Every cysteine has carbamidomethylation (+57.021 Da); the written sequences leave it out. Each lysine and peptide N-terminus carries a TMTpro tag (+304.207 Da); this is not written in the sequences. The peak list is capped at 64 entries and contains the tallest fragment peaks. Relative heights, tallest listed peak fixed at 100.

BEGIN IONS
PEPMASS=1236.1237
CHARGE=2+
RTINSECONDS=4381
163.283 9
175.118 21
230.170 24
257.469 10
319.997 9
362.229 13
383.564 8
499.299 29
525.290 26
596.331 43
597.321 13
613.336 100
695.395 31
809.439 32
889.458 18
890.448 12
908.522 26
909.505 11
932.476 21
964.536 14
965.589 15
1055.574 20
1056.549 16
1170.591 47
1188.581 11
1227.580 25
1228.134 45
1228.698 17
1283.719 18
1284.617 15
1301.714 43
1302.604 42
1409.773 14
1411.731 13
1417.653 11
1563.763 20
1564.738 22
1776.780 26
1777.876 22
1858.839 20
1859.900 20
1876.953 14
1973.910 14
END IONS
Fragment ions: y1 (175.118), b1 (362.229), y4 (499.299), b2 (525.290), b3 (596.331), y5 (613.336), b4 (695.395), b5 (809.439), b6 (908.522), y8 (932.476), b7 (1055.574), b8 (1170.591), y10 (1188.581), b9 (1283.719), y11-NH3 (1284.617), b10 (1411.731), y13 (1563.763)
Peptide call: GYAVNVFDIQQGFDNPQVR 0.99
Mods: only the fixed ones
Elemental formula: C105[13C]7H168N28[15N]2O33
Precursor error: -9.6 ppm
Explained intensity: 50%
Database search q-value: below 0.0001
Neutral mass: 2470.233 Da

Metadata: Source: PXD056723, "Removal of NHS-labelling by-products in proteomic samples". Species listed for the study: Homo sapiens and Bos taurus. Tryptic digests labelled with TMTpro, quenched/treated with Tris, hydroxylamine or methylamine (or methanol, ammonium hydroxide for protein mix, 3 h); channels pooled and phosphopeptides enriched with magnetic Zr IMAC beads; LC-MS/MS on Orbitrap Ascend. Sample conditions: strain: Expi293; material: cell line tryptic peptides; treatment: Tris quench. The protein sample was treated with trypsin for digestion. How were the spectra acquired? On Orbitrap Ascend, using HCD.